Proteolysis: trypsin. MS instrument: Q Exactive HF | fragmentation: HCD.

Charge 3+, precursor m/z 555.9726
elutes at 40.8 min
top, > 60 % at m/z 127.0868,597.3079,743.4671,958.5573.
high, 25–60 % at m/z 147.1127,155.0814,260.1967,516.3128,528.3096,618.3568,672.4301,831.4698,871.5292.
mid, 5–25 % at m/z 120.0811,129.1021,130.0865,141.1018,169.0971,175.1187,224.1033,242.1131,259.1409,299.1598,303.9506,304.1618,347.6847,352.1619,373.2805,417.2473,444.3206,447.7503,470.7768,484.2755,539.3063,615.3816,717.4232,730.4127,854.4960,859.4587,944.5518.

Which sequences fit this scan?
1. RASPAGGPLEDVVIER [99%]

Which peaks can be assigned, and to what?
| m/z | ion |
|---|---|
| 175.1187 | y1 |
| 299.1598 | b7(2+) |
| 304.1618 | y2 |
| 347.6847 | b8(2+) |
| 417.2473 | y3 |
| 516.3128 | y4 |
| 597.3079 | b7 |
| 615.3816 | y5 |
| 730.4127 | y6 |
| 859.4587 | y7 |